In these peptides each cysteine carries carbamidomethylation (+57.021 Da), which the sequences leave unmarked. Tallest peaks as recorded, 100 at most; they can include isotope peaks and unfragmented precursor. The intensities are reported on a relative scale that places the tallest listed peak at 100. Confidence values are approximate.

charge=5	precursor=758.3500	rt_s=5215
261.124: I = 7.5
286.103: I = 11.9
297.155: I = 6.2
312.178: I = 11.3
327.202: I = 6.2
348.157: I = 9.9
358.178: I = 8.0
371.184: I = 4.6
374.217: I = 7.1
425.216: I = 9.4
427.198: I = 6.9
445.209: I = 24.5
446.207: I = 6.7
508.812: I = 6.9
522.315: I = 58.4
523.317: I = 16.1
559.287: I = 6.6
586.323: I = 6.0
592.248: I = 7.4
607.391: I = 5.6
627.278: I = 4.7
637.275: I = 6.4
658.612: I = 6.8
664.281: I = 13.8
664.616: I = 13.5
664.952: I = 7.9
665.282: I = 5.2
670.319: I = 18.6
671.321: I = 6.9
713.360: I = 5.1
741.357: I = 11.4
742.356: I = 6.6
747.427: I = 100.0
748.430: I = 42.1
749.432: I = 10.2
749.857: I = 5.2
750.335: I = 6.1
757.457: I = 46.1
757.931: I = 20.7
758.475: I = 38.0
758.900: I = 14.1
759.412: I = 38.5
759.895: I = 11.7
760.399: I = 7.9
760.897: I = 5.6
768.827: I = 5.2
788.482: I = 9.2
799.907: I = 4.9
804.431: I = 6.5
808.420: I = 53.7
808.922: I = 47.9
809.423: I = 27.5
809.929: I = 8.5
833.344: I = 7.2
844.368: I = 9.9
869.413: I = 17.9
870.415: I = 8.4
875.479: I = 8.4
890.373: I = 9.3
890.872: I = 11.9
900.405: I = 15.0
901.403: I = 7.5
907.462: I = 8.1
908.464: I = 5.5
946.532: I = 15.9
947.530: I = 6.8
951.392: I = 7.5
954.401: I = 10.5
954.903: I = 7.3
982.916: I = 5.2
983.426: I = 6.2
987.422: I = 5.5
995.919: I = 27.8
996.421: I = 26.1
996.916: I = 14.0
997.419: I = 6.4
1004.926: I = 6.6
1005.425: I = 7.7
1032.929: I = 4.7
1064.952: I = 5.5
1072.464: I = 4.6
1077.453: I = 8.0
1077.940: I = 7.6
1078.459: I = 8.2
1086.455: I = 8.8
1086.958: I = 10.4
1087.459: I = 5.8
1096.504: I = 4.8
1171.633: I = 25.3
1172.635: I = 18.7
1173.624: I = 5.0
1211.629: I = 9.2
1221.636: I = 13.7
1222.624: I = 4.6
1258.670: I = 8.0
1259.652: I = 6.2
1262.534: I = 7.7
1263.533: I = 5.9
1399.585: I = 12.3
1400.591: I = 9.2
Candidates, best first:
  SSEPVREDSSGMHHENQTYPPYSPQAQPQPIHR isolated at M+1 0.90
Monoisotopic mass: 3785.7241 Da
Source protein: Tight junction protein 1 (TJP1, Q07157)
Protein positions: 877-909
Organism: Homo sapiens
Order not shown by the fragments: S1-V5, R6-D8, S9-M12, P20-Y22, P24-Q25, P28-Q29, P30-I31, H32-R33
Explained peaks: 261.124 internal YP, 286.103 b3-H2O, 297.155 internal PQA, 312.178 y2, 348.157 internal PYS, 358.178 internal YPP, 374.217 y6++, 425.216 internal PQAQ, 445.209 internal PPYS, 522.315 y4, 523.317 y4 13C, 586.323 y10++, 670.319 internal PPYSPQ, 671.321 internal PPYSPQ 13C, 747.427 y6, 748.430 y6 13C, 749.432 y6 13C2, 768.827 b14++, 799.907 y14-NH3++, 808.420 y14++, 808.922 y14++ 13C, 809.423 y14++ 13C2, 809.929 y14++ 13C3, 833.344 b15++, 875.479 y7, 890.373 b16++, 890.872 b16++ 13C, 900.405 b8, 901.403 b8 13C, 946.532 y8, 947.530 y8 13C, 954.401 b17++, 954.903 b17++ 13C, 995.919 b18-H2O++, 996.421 b18-H2O++ 13C, 996.916 b18-H2O++ 13C2, 997.419 b18-H2O++ 13C3, 1004.926 b18++, 1005.425 b18++ 13C, 1077.453 b19-H2O++, 1077.940 b19-NH3++, 1086.455 b19++, 1086.958 b19++ 13C, 1087.459 b19++ 13C2, 1096.504 y28+++, 1171.633 y10, 1172.635 y10 13C, 1258.670 y11, 1262.534 b12, 1263.533 b12 13C, 1399.585 b13, 1400.591 b13 13C

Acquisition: Sample source (organism): Homo sapiens. Experimental condition: material: eutopic endometrial stromal cells; clinical group: control (no endometriosis); method: SILAC spike-in standard, Q Exactive LC-MS/MS. Enzymatic digestion was performed using trypsin. MS/MS fragmentation: HCD.